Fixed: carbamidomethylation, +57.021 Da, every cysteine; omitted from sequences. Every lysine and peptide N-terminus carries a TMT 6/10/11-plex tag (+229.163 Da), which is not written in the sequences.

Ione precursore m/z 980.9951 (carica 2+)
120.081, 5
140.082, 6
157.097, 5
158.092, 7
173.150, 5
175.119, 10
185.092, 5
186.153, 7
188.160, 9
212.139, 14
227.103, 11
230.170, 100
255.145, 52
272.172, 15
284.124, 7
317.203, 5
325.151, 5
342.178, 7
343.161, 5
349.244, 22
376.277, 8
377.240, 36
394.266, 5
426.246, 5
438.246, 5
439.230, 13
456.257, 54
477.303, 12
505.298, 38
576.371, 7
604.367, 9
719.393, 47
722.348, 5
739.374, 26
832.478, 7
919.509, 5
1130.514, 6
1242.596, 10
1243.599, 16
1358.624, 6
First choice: FQVDISSSEGPEPSPR
Confidence: 0.99
Modified residues: only the fixed ones
Chemical formula: C82[13C]4H134N21[15N]O30
Mass error: +0.8 ppm
Backbone bonds with an ion: 10 of 15
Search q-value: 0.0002
From protein: Serine/threonine-protein kinase BRSK1 (Brsk1, B2DD29)
Residues: 663-678
Protein's organism: Rattus norvegicus
Residues the ladder does not order: S7-E9, G10-E12, P13-S14
Fragment ions:
immonium F	120.081
internal-PS-CO	157.097
y1-NH3	158.092
y1	175.119
internal-PS	185.092
internal-PE	227.103
tag ion	230.170
y2-NH3	255.145
y2	272.172
internal-EGP	284.124
y3-NH3	342.178
internal-QVD	343.161
a1	349.244
b1	377.240
y4-H2O	438.246
y4-NH3	439.230
y4	456.257
a2	477.303
b2	505.298
a3	576.371
b3	604.367
b4	719.393
y7-NH3	722.348
y7	739.374
b5	832.478
b6	919.509
y12	1242.596

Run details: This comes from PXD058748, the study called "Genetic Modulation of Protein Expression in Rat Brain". Sample source (organism): Rattus norvegicus. Recorded for this sample: material: whole brain. Peptides were generated by digestion with trypsin. Instrument used: Orbitrap Fusion. Fragmentation used: HCD.